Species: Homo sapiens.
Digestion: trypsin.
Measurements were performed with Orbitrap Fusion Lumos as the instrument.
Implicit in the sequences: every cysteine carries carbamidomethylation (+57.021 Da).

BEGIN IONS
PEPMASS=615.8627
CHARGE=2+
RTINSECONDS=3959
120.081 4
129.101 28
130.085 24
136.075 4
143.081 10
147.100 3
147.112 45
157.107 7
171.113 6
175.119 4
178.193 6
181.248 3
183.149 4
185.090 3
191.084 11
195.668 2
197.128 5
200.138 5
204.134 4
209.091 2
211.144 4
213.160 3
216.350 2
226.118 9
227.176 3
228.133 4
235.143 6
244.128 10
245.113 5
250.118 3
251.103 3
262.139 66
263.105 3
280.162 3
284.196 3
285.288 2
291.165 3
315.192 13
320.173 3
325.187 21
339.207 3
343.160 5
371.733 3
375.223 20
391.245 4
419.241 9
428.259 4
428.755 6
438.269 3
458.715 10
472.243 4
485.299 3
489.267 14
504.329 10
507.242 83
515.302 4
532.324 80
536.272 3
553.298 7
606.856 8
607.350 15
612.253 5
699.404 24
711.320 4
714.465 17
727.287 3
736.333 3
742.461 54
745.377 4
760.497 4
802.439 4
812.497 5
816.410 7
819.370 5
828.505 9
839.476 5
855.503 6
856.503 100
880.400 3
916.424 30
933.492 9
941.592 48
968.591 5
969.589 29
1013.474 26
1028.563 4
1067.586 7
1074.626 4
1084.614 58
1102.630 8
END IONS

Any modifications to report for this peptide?
Nope.

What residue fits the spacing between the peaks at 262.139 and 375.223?
gap=113.084; residue=leucine or isoleucine (L/I); residue mass=113.084

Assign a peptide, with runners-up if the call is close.
RYVLPLNIDK
Confidence: very strong, 99%

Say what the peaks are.
129.101  y1-18
130.085  y1-17
136.075  immonium Y
147.112  y1
183.149  int. LP-28
200.138  int. LN-28
211.144  int. LP
213.160  int. VL
228.133  int. LN
244.128  y2-18
245.113  y2-17
262.139  y2
315.192  b5^2+
320.173  b2
325.187  int. PLN
343.160  int. NID
371.733  b6^2+
375.223  y3
391.245  a3
419.241  b3
428.755  b7^2+
438.269  int. LPLN
472.243  y4-17
485.299  b8^2+
489.267  y4
504.329  a4
515.302  b4-17
532.324  b4
553.298  int. PLNID
606.856  precursor-18^2+
607.350  precursor-17^2+
699.404  y6
714.465  a6
742.461  b6
812.497  y7
828.505  a7
839.476  b7-17
856.503  b7
941.592  a8
969.589  b8
1067.586  b9-17
1074.626  y9
1084.614  b9

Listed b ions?
b2, b3, b4, b5, b6, b7, b8 and b9.

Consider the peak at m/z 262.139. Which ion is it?
Assignment for m/z 262.139: y2, i.e. the last 2 residues (DK), charge 1+.

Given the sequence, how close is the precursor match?
The calculated m/z comes out at 615.8639, for an error of -1.9 ppm.